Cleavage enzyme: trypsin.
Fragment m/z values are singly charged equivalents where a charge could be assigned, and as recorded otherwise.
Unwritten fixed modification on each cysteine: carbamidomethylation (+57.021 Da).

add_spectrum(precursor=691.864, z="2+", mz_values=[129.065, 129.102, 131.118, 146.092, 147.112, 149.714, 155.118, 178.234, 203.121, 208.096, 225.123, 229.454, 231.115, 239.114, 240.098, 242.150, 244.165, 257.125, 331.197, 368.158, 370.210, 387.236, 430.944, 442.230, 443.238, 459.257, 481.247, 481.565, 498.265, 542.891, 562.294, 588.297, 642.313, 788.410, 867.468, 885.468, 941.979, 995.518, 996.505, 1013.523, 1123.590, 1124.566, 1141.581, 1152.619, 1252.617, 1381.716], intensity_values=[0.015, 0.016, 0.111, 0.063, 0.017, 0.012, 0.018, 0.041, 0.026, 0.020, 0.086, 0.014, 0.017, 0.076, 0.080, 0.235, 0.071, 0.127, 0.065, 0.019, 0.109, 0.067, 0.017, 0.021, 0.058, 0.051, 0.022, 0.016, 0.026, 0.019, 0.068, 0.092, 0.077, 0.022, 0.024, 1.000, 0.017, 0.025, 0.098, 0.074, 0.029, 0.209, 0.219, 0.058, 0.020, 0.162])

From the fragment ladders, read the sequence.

A neutral mass of 1381.713 Da follows from the precursor at m/z 691.864 with charge 2+.

Reading from the C-terminal end, the y series starts at water plus a proton (19.018):
y1 147.112: +128.094 = K
y2 244.165: +97.053 = P
y3 331.197: +87.032 = S
y4 459.257: +128.060 = Q
y5 588.297: +129.040 = E
y7 788.410: +200.113 = a gap that may be L/I + S, or T + V (this step gives no order)
y8 885.468: +97.058 = P
y9 1013.523: +128.055 = Q
y10 1141.581: +128.058 = Q
From the final y ion to the whole peptide (MH+): 241.14 = a gap that may be L/I + Q (this step gives no order)

b series read N-terminus first; origin at a proton (1.007):
b2 242.150: +241.143 = a gap that may be L/I + Q (this step gives no order)
b3 370.210: +128.060 = Q
b4 498.265: +128.055 = Q

Reading, N- to C-terminus: {241.143}QQP{200.113}EQSPK (unresolved stretches are given as masses).

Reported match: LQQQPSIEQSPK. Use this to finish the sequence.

The gap of 241.143 is LQ, calculated 241.143.
The gap of 200.113 is SI, calculated 200.116.
Total: 1381.720 Da calculated, 1381.713 Da from the precursor.

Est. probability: 0.99
Fragment assignments: 129.102 -> y1-18 | 147.112 -> y1 | 225.123 -> b2-17 | 242.150 -> b2 | 244.165 -> y2 | 257.125 -> internal QQ | 331.197 -> y3 | 370.210 -> b3 | 442.230 -> y4-17 | 443.238 -> y8^2 | 459.257 -> y4 | 481.247 -> b4-17 | 498.265 -> b4 | 562.294 -> y10-18^2 | 588.297 -> y5 | 642.313 -> internal PSIEQS | 788.410 -> y7 | 867.468 -> y8-18 | 885.468 -> y8 | 995.518 -> y9-18 | 996.505 -> y9-17 | 1013.523 -> y9 | 1124.566 -> y10-17 | 1141.581 -> y10 | 1252.617 -> y11-17